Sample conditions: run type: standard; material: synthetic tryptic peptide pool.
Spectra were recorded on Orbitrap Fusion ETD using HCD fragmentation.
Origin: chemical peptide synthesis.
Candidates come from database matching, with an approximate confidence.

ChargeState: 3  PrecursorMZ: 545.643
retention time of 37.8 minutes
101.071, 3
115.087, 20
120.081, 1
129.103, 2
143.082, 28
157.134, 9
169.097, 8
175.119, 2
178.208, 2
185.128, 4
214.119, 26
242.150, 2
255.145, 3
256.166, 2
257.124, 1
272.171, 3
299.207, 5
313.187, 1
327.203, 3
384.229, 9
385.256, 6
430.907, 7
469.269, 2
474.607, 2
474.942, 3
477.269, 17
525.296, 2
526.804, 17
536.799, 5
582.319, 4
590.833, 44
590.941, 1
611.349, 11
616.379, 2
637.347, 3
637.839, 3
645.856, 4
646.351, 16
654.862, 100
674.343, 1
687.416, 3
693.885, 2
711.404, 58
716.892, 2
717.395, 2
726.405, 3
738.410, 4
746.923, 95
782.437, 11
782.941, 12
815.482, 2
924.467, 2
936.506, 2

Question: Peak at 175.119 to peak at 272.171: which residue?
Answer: A difference of 97.052 is observed; it matches proline (P), residue mass 97.053.

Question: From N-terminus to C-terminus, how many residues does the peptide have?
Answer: 14 residues.

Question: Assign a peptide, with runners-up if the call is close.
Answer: AAALQQVWRPEIPR - confident

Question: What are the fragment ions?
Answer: 101.07 imm(Q), 115.09 a2, 143.08 b2, 157.13 internal-AL-CO, 175.12 y1, 185.13 internal-AL, 214.12 b3, 242.15 internal-LQ, 255.15 y2-NH3, 256.17 internal-AAL, 257.12 internal-QQ, 272.17 y2, 299.21 a4, 313.19 internal-ALQ, 327.20 b4, 384.23 y6++, 385.26 y3, 474.61 y11+++, 474.94 y11+++ iso1, 477.27 y7++, 526.80 y8++, 582.32 y9-NH3++, 590.83 y9++, 611.35 y5, 645.86 y10-H2O++, 646.35 y10-NH3++, 654.86 y10++, 711.40 y11++, 738.41 y12-NH3++, 746.92 y12++, 782.44 y13++, 782.94 y13++ iso1, 936.51 y7-NH3